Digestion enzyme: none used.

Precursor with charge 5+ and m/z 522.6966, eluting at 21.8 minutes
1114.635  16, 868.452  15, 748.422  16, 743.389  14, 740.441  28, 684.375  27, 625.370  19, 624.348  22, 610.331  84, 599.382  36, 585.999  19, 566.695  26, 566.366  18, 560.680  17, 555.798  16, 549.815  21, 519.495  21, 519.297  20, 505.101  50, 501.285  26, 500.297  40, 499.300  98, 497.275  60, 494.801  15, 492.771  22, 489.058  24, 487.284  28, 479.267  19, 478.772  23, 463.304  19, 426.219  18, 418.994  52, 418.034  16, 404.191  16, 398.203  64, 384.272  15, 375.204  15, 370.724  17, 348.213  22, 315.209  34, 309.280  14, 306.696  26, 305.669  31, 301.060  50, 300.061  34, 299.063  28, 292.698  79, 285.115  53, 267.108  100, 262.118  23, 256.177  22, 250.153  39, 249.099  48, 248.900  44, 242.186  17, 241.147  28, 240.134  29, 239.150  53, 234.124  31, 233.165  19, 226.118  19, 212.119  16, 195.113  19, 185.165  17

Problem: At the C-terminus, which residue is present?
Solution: H (histidine).

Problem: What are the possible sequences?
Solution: VRKDLQNFLKKENKNEKVIEH
Certainty: secure, 99%
Not ruled out: n/a

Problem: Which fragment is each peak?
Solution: 285.115 (y2) | 398.203 (y3) | 497.275 (y4) | 625.370 (y5) | 868.452 (y7) | 555.798 (y9^2) | 684.375 (y11^2) | 748.422 (y12^2) | 585.999 (y14^3) | 256.177 (b2) | 384.272 (b3) | 499.300 (b4) | 250.153 (b4^2) | 306.696 (b5^2) | 740.441 (b6) | 370.724 (b6^2) | 501.285 (b8^2) | 1114.635 (b9) | 267.108 (y2-H2O) | 479.267 (y4-H2O) | 240.134 (y4-H2O^2) | 426.219 (y7-NH3^2) | 239.150 (b2-NH3) | 241.147 (b4-H2O^2) | 492.771 (b8-NH3^2) | 519.297 (precursor-NH3^5) | 234.124 (int. NF-CO) | 242.186 (int. LK) | 262.118 (int. NF) | 375.204 (int. NFL) | 519.495 (precursor-NH3^5 iso1)

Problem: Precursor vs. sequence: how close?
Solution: From the calculated m/z, 522.6963, an error of +0.7 ppm follows.

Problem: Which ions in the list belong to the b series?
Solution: b2, b3, b4, b5, b6, b8 and b9.

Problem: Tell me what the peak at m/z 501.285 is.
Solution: mz=501.285; ion=b8^2; description=the first 8 residues (VRKDLQNF), charge 2+